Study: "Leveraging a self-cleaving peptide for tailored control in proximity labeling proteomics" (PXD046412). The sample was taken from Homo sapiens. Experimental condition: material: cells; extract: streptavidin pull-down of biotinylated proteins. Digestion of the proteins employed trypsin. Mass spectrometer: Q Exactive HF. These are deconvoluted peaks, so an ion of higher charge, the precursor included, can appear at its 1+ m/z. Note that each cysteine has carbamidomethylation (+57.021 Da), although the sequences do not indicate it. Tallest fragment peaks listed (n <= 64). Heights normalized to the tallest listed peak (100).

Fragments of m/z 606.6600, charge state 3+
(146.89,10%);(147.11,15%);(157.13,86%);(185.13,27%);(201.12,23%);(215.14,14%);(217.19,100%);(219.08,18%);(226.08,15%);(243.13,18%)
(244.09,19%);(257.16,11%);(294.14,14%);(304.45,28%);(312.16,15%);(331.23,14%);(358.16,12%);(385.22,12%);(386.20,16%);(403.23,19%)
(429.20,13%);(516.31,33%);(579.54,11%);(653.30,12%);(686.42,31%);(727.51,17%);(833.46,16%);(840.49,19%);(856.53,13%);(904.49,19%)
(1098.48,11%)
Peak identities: y1+ +K (147.11), y3+ +QQ (403.23), y4+ +I (516.31), y6+ +AV (686.42), y7+ +M[+15.9949] (833.46), y8+ +A (904.49), b2+ +AL (185.13), b4+ +ED (429.20), y2-H2O+ (257.16), y3-H2O+ (385.22), y3-NH3+ (386.20), y8-CH4SO+ (840.49), a2+ (157.13), int(SI) (201.12), int(IT) (215.14), int(AM[+15.9949]) (219.08), int(LE) (243.13), int(LED) (358.16)
Putative peptide: ALEDITASIAM[+15.9949]AVIQQK [0.99]
PTMs: oxidation on M11
Molecular formula: C78H136N20O27S
Theoretical neutral mass: 1816.9605 Da
Intensity explained: 59%
Cleavages seen: 8 of 16
Precursor neutral mass: 1816.958 Da